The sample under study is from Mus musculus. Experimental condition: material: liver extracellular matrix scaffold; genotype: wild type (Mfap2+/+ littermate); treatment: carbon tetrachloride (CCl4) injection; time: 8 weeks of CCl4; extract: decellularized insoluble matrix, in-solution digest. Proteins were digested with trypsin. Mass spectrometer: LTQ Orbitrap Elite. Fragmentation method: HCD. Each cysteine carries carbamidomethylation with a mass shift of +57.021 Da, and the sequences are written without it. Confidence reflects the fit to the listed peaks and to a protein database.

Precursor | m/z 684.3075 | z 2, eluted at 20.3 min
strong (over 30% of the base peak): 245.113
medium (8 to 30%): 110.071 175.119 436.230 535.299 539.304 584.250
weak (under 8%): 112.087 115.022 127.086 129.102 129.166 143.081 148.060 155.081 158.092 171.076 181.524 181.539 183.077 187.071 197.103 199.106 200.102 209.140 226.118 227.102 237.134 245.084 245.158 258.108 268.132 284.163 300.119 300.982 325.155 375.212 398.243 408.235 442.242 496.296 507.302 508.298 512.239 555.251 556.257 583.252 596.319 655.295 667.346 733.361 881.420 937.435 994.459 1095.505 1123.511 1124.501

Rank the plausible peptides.
* AQVHVSEEGGEPE, 99%

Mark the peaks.
110.071 immonium H | 148.060 y1 | 183.077 b2-NH3 | 187.071 int(EG) | 200.102 b2 | 209.140 int(VH-CO) | 227.102 y2-H2O | 237.134 int(VH) | 245.113 y2 | 408.235 a4 | 436.230 b4 | 507.302 a5 | 535.299 b5 | 733.361 b7-H2O | 937.435 b9 | 994.459 b10